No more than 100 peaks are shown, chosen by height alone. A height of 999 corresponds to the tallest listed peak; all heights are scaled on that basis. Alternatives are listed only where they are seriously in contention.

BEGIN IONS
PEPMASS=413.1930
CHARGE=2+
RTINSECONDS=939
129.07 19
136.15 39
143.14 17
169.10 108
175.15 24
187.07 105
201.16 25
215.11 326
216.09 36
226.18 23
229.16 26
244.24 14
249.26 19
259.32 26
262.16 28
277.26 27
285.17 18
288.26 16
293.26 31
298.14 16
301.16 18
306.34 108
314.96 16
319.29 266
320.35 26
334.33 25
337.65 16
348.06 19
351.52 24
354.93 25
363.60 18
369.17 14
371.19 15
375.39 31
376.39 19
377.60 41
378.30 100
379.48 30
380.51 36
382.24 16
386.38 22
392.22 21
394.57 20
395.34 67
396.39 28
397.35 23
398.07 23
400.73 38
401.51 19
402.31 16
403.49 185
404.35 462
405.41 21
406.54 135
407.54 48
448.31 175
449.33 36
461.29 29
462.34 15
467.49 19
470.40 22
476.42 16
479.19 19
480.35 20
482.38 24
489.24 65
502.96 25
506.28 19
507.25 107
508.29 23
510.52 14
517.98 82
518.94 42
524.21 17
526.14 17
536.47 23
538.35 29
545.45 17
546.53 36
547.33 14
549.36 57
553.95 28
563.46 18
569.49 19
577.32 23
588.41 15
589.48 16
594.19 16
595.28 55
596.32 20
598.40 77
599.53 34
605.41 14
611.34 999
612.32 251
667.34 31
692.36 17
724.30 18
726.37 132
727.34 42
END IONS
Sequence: VDYEGSR [almost certain, 99%]
PTMs: none; Chemical formula: C34H52N10O14; Calculated mass: 824.3664 Da; Explained intensity: 58%; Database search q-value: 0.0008; From protein: Protein disulfide-isomerase A4 (PDIA4, P13667); Protein positions: 149-155; Protein's organism: Homo sapiens; Termini: one end was not made by the enzyme; Residues the ladder does not order: none
Peak identities: 175.15 y1, 262.16 y2, 319.29 y3, 448.31 y4, 611.34 y5, 306.34 y5++, 726.37 y6, 215.11 b2, 378.30 b3, 507.25 b4, 489.24 b4-H2O, 187.07 a2, 404.35 precursor-H2O++, 136.15 Y immonium, 379.48 b3 13C, 449.33 y4 13C, 508.29 b4 13C, 612.32 y5 13C, 727.34 y6 13C

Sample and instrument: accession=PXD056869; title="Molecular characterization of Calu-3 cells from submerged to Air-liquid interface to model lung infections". Source organism: Homo sapiens. The sample: strain: Calu-3; material: lung epithelial cells. The peptides result from digestion with trypsin. Instrument: LTQ Orbitrap Velos (fragmentation by CID). Fragments were measured at unit resolution, so match them within 0.5 m/z.